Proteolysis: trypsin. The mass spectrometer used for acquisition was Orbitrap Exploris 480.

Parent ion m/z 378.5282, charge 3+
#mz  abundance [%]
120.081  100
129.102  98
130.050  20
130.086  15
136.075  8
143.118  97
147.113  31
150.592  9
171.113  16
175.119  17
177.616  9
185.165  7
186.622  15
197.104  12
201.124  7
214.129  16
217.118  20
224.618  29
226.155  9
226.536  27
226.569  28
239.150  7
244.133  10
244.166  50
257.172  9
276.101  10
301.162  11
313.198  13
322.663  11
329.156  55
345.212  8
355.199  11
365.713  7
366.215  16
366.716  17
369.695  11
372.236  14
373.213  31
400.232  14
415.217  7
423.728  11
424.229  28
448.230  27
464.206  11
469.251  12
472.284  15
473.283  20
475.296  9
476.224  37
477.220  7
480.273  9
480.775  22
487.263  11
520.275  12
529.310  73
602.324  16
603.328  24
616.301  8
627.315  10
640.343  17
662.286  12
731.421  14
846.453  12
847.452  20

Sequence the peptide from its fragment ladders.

The neutral mass of the precursor (m/z 378.5282, 3+) is 1132.563 Da.

Take water plus a proton (19.018) as the start and read the y series from the C-terminus:
y2 217.118: +198.100 = perhaps P + T (order unknown)
y3 373.213: +156.095 = R
y4 472.284: +99.071 = V
y5 529.310: +57.026 = G
Remainder from the last y ion to MH+: 604.26 = a gap of unknown composition

For the b series, read from the N-terminus and start from a proton (1.007):
b2 214.129: +213.122 = perhaps G + R, or N + V (order unknown)
b3 329.156: +115.027 = D
b4 476.224: +147.068 = F
b? 662.286: +186.062 = perhaps W, or A + D, or E + G (order unknown)

From b 476.224, y 529.310 and the neutral mass: 129.04 = E

So far the sequence reads <213.122>DFEGVR<198.100>, with masses in place of the unread parts.

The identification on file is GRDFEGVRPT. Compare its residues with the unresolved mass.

Gap 213.122 -> GR (213.123)
Gap 198.100 -> PT (198.100)
Whole peptide: calculated 1132.563 Da, measured 1132.563.

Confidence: almost certain, 99%
Labelled peaks: 120.081 -> immonium F, 529.310 -> y5+, 329.156 -> b3+, 476.224 -> b4+, 373.213 -> y3+, 448.230 -> a4+, 217.118 -> y2+, 640.343 -> y6-H2O+, 214.129 -> b2+, 472.284 -> y4+, 313.198 -> internal GVR, 662.286 -> b6+, 197.104 -> b2-NH3+, 301.162 -> a3+